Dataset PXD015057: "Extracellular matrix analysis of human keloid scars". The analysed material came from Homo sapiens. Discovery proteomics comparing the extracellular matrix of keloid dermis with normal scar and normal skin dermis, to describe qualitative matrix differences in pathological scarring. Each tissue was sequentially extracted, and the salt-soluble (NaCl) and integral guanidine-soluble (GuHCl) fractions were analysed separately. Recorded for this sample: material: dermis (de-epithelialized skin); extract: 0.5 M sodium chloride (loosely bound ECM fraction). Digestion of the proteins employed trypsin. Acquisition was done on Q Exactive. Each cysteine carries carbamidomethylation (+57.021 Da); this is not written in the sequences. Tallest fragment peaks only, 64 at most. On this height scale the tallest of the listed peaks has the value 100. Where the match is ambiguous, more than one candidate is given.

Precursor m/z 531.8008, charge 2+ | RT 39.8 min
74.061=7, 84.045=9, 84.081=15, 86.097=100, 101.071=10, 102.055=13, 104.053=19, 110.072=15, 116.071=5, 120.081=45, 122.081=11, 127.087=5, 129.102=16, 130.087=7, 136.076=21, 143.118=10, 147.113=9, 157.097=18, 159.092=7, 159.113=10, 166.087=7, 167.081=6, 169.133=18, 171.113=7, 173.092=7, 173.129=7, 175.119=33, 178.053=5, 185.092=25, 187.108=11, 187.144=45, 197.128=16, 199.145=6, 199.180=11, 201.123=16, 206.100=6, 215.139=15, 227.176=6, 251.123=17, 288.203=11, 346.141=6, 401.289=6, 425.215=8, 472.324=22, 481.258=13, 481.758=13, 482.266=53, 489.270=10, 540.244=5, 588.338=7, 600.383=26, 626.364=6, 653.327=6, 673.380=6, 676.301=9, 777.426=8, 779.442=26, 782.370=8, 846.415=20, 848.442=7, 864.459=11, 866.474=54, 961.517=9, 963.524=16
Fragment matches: no assignments
Best hit: unknown
Neutral mass: 1061.587 Da